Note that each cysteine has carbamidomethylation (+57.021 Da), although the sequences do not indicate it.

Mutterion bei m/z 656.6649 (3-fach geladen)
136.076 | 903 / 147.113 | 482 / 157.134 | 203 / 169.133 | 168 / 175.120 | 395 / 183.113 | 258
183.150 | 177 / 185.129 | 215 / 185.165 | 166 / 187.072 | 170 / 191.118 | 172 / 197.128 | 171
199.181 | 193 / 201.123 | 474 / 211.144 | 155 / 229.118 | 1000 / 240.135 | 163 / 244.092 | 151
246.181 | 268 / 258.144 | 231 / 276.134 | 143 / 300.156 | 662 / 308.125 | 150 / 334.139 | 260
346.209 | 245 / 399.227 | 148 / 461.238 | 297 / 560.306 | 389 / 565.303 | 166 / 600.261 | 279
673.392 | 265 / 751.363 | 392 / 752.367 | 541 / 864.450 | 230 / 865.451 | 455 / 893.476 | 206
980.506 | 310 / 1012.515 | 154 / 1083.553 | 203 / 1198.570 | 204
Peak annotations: immonium Y (136.076) | y1 (147.113) | a2 (157.134) | b2 (185.129) | y2-NH3 (258.144) | internal SGY (308.125) | y3 (346.209) | internal IVDA (399.227) | y4 (461.238) | y5 (560.306) | b6 (600.261) | y6 (673.392) | y8 (893.476) | y9 (980.506)
Peptide matches: {"LAQDGDFQLSGYIVDAQK": "99%"}
Modifications: none
Precursor error: +4.7 ppm
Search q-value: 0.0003
Source protein: Beta-ureidopropionase (upb-1, Q19437)
Order not shown by the fragments: L1-A2, Q3-D6, F7-L9, G11-Y12, A16-Q17
Further peaks fit a co-eluting peptide: IDAFLGEGFDVK (2+, m/z 655.84): b2 (229.118) | y2 (246.181) | b3 (300.156) | y5 (565.303) | y7 (751.363) | y8 (864.450)

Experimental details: Species listed for the study: Caenorhabditis elegans and Homo sapiens. The peptides come from proteins digested with trypsin. Acquisition: HCD on Q Exactive HF.